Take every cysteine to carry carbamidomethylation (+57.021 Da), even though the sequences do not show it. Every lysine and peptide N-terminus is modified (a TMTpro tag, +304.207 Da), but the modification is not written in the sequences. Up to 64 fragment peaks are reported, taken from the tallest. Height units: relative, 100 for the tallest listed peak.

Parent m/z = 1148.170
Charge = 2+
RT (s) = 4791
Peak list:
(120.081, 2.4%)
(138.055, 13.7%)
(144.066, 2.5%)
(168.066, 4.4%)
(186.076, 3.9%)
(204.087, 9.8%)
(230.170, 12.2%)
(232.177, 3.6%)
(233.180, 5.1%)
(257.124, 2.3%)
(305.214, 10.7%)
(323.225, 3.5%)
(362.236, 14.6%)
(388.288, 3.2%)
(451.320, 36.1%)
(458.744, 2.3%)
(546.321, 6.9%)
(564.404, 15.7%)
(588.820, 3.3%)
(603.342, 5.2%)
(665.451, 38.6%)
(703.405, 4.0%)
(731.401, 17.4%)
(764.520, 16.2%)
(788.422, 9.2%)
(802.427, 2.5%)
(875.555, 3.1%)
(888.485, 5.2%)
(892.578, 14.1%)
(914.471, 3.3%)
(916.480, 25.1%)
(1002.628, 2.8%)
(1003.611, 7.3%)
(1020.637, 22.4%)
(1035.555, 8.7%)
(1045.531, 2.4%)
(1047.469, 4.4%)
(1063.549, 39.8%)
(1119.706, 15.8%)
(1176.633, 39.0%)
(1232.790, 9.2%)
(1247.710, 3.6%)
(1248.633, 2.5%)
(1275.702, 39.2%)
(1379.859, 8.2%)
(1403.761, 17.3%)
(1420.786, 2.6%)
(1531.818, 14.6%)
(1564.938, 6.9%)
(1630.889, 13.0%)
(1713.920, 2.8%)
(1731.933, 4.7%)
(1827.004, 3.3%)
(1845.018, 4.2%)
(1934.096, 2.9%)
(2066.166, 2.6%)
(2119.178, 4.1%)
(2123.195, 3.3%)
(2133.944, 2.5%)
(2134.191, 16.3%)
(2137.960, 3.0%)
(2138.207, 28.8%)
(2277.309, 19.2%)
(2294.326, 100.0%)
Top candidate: GPSGQGQFLVQQVTLK (very strong)
Elemental formula: C91[13C]14H173N23[15N]4O29 | Intensity explained: 65% | From protein: Mannosyl-oligosaccharide glucosidase (Mogs, O88941) | Protein positions: 309-324 | Residues whose order the peaks leave open: P2-S3
Marked peaks: 120.081: imm(F); 257.124: QQ internal; 305.214: tag ion; 362.236: b1; 451.320: y1; 546.321: b3; 564.404: y2; 603.342: b4; 665.451: y3; 703.405: a5; 731.401: b5; 764.520: y4; 788.422: b6; 875.555: y5-NH3; 888.485: a7; 892.578: y5; 916.480: b7; 1002.628: y6-H2O; 1003.611: y6-NH3; 1020.637: y6; 1035.555: a8; 1045.531: b8-H2O; 1063.549: b8; 1119.706: y7; 1176.633: b9; 1232.790: y8; 1247.710: a10; 1275.702: b10; 1379.859: y9; 1403.761: b11; 1531.818: b12; 1564.938: y11; 1630.889: b13; 1713.920: b14-H2O; 1731.933: b14; 1827.004: b15-H2O; 1845.018: b15; 1934.096: y15

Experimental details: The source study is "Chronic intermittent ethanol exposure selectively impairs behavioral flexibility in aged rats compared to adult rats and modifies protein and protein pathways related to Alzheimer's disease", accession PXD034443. The sample comes from Rattus norvegicus. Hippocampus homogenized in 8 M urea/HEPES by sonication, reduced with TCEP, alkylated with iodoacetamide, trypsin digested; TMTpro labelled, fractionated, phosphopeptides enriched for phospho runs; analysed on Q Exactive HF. Conditions of this sample: material: hippocampus; time: young adult (8 weeks old at start); tmt mix: ethanol gavage and water gavage rats; fraction: 12. The digestion used trypsin. Recorded on Q Exactive HF.